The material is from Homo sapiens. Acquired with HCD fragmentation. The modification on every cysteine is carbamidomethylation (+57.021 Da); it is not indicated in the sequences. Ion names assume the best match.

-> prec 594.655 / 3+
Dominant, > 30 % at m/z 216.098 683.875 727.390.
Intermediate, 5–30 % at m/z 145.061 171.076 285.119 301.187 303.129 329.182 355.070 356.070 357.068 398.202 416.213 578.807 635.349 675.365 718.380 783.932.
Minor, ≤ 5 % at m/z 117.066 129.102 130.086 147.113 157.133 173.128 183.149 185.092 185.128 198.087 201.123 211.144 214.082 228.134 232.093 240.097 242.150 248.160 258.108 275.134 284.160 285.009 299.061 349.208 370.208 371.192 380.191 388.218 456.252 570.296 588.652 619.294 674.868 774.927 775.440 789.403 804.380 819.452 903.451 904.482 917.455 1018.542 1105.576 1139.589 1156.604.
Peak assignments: 147.113: y1 +K, 248.160: y2 +T, 349.208: y3 +T, 903.451: y9, 1156.604: y11 +PR, 578.807: y11++, 635.349: y12++ +L, 683.875: y13++ +P, 727.390: y14++ +S, 783.932: y15++ +L, 819.452: y16++ +A, 145.061: b2 +SG, 216.098: b3 +A, 329.182: b4 +L, 416.213: b5 +S, 129.102: y1-H2O, 130.086: y1-NH3, 1139.589: y11-NH3, 570.296: y11-NH3++, 674.868: y13-H2O++, 675.365: y13-NH3++, 718.380: y14-H2O++, 774.927: y15-H2O++, 198.087: b3-H2O, 398.202: b5-H2O, 117.066: a2, 301.187: a4, 388.218: a5, 588.652: prec-H2O+++, 157.133: internal AL-CO, 173.128: internal LS-CO, 183.149: internal PL-CO, 185.092: internal SP, 185.128: internal AL, 201.123: internal LS, 211.144: internal PL, 242.150: internal GAL
Assignment: SGALSPLPRPNGTANTTK, probability 99%
Modifications: none; Molecular formula: C75H128N24O26; Intensity explained: 80%; Cleavages seen: 10 of 17; Protein: AMMECR1-like protein (AMMECR1L, Q6DCA0); Position in protein: 83-100; Measured neutral mass: 1780.943 Da; Order not fixed by the main ion series: S1-G2, P8-R9, P10-N15